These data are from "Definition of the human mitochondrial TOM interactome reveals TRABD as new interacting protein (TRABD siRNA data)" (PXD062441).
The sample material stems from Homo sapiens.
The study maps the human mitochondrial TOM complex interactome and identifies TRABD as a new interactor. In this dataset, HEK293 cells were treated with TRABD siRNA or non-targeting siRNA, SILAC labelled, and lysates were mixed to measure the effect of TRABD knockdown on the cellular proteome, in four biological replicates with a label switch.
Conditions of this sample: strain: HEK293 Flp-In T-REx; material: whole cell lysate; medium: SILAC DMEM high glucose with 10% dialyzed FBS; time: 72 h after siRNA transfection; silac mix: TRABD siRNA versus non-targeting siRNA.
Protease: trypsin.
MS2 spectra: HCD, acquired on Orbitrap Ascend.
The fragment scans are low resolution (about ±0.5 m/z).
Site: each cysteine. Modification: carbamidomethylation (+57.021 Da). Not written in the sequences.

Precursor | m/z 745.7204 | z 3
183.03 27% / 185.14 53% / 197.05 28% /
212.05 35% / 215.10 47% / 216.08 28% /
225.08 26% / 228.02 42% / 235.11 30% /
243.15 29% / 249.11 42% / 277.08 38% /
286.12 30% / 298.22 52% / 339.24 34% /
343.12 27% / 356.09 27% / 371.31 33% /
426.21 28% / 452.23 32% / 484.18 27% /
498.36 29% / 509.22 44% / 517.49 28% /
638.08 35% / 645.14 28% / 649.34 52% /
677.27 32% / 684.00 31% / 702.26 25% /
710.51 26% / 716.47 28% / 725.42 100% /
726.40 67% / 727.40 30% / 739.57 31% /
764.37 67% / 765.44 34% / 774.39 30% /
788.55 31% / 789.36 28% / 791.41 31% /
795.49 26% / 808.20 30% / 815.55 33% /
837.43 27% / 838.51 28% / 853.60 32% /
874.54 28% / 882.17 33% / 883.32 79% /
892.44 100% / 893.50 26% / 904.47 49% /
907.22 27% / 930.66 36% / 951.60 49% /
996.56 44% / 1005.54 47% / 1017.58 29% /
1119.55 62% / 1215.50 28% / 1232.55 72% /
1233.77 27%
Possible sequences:
1) IYLTADNLVLNLQDESFTR(+10) (confidence 99%)
Modifications: a heavy SILAC label on R19
Elemental formula: C93[13C]6H157N21[15N]4O33
Calculated monoisotopic mass: 2234.1458 Da
Precursor mass error: -2.9 ppm
Explained intensity: 32%
Bonds covered: 13 of 18
Protein match: Prohibitin-2 (PHB2, Q99623)
Precursor neutral mass: 2234.139 Da
Residues the ladder does not order: I1-Y2, L3-A5, E15-F17
Interpreted peaks: 892.44 (y7), 1232.55 (y10), 764.37 (y6), 1119.55 (y9), 185.14 (y1), 649.34 (y5), 904.47 (b8), 1005.54 (y8), 249.11 (a2), 277.08 (b2), 765.44 (y6 isotope), 677.27 (b6), 791.41 (b7), 774.39 (b7-NH3), 286.12 (y2), 837.43 (y14 2+), 893.50 (y7 isotope)